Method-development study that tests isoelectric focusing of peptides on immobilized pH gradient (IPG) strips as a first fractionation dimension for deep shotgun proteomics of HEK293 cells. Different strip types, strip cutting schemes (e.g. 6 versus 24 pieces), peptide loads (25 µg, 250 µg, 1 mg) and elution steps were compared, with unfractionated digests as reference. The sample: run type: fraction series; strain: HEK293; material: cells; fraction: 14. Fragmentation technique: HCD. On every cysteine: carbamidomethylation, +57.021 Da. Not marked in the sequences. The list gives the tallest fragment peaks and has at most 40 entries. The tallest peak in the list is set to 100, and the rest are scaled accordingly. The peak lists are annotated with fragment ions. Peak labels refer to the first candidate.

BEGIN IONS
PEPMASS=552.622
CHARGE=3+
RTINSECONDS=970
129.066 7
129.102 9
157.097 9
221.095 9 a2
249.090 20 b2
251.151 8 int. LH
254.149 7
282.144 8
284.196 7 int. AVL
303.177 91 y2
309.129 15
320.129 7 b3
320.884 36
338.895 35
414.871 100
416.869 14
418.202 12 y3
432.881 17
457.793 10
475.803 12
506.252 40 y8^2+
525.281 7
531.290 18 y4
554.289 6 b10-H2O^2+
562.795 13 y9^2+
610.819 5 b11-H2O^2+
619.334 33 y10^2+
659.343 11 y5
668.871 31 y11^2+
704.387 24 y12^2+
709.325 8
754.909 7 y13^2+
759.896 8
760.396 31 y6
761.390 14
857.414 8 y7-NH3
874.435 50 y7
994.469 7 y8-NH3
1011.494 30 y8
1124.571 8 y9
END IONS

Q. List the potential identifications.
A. M(ox)TAVLLHNTQLDQR - 99%

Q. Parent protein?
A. Polyribonucleotide nucleotidyltransferase 1, mitochondrial (PNPT1, Q8TCS8), residues 702 to 715.